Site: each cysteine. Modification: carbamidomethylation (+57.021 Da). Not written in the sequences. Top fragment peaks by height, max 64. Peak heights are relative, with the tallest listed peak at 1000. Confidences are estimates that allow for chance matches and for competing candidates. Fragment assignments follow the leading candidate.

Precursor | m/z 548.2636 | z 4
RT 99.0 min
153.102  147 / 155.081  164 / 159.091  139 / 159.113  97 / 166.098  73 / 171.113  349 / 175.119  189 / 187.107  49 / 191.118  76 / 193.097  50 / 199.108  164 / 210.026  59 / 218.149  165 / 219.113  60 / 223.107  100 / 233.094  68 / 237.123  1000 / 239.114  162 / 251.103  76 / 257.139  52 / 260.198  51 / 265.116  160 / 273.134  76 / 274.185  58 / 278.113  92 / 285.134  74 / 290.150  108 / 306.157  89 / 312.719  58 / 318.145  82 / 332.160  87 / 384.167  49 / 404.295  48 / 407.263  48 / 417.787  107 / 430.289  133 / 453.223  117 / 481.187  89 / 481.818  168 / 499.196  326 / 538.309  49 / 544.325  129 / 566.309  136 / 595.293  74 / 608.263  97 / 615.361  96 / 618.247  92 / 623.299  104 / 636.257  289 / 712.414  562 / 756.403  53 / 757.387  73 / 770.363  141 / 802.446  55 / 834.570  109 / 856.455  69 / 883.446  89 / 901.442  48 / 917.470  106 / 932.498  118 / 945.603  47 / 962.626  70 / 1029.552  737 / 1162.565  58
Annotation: 499.196 is b4 | 636.257 is b5 | 175.119 is y1 | 239.114 is b2 | 159.091 is immonium W | 430.289 is y3 | 608.263 is a5 | 618.247 is b5-H2O | 481.187 is b4-H2O | 757.387 is y6-NH3 | 856.455 is y7-NH3 | 274.185 is y2 | 756.403 is y6-H2O
Match: HTMEHFAYNWVQTDRVR
Posterior probability: 0.90
Modified residues: none; Calculated mass: 2189.0225 Da; Precursor mass error: +1.3 ppm; Matched intensity: 20%; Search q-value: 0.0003; From protein: Mitochondrial ribosomal protein S18 (LtaPh_3623400, A0A640KWC9); Residues: 208-224; Order not shown by the fragments: H1-T2, M3-E4, F6-D14
Probably co-isolated: RRVIVPIQPTPGYPAHFIK (4+), giving 260.198 is y2 | 407.263 is y3 | 544.325 is y4 | 615.361 is y5 | 712.414 is y6 | 834.570 is b7 | 932.498 is y8 | 962.626 is b8 | 1029.552 is y9

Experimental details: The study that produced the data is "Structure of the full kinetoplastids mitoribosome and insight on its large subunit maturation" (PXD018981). The study's record names Leishmania tarentolae and Trypanosoma cruzi cruzi. Proteins precipitated in cold ammonium acetate/methanol, digested with trypsin, analysed by nanoLC-MS/MS on a Q Exactive Plus with EASY-nanoLC 1000, label-free. Cleaved with trypsin.